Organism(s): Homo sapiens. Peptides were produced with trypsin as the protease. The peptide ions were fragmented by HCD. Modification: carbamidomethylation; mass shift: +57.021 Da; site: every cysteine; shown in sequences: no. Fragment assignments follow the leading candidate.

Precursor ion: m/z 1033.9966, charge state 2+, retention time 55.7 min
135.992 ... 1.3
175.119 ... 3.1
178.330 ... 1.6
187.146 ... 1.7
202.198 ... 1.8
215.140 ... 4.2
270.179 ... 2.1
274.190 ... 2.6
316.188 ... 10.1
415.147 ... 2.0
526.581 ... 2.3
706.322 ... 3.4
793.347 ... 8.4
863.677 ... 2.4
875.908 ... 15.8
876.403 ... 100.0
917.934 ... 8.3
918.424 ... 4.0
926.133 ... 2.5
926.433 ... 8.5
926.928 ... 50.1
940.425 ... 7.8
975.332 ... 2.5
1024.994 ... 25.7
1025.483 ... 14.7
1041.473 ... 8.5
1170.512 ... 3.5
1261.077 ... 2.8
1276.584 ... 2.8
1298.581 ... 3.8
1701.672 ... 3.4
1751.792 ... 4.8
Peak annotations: 175.119 is y1 | 187.146 is a2 | 215.140 is b2 | 274.190 is y2 | 316.188 is b3 | 706.322 is y6 | 793.347 is y7 | 876.403 is y16++ | 917.934 is y17-H2O++ | 918.424 is y17-NH3++ | 926.928 is y17++ | 940.425 is y8 | 1024.994 is prec-H2O++ | 1025.483 is prec-NH3++ | 1041.473 is y9 | 1170.512 is y10 | 1298.581 is y11 | 1751.792 is y16
Match: TLTPAGDLQETFSGMDQ(deam)VR
Estimated confidence: 90%
Chemical formula: C87H139N23O33S
Calculated mass: 2065.9626 Da
Mass error: +7.7 ppm
Explained intensity: 84%
From protein: Presequence protease, mitochondrial (PITRM1, Q5JRX3)
Residues: 729-747
Observed mass: 2065.979 Da